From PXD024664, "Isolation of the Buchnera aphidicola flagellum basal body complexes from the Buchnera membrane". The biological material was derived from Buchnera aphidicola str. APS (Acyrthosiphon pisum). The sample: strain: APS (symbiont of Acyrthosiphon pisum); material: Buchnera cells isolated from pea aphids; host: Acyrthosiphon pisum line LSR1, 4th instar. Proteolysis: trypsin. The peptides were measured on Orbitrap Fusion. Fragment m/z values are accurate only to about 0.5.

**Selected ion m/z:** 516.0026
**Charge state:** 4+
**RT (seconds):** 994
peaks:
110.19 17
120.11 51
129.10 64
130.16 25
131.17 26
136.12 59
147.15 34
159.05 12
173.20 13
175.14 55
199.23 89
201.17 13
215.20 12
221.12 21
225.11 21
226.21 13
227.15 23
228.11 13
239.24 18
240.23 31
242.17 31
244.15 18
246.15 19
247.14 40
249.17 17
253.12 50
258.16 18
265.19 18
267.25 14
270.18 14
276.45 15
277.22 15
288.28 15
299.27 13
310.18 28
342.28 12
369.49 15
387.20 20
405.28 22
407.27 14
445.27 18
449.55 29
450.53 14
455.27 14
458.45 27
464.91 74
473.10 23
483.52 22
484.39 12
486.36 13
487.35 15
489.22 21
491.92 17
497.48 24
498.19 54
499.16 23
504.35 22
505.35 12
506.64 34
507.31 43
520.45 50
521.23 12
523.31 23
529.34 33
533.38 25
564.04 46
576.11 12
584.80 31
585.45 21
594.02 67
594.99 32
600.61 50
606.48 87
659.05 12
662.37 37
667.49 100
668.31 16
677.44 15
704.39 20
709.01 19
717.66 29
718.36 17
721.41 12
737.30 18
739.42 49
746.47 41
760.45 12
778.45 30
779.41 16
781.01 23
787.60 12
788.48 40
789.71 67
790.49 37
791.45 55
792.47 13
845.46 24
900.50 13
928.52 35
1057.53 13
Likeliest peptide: LLQQSGTFEEHEEKTER (firm)
Precursor error: +0.1 ppm
Explained intensity: 32%
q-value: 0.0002
Protein match: Large ribosomal subunit assembly factor BipA (bipA, P57508)
Measured neutral mass: 2059.981 Da
Identified fragments: 667.49 = y10^2, 199.23 = a2, 464.91 = y7^2, 789.71 = y13^2, 594.02 = y9^2, 175.14 = y1, 791.45 = y6, 498.19 = y12^3, 120.11 = Imm-F, 746.47 = y12^2, 662.37 = y5, 928.52 = y7, 529.34 = y8^2, 533.38 = y4, 227.15 = b2, 483.52 = b4, 405.28 = y3, 110.19 = Imm-H, 792.47 = y6 isotope, 1057.53 = y8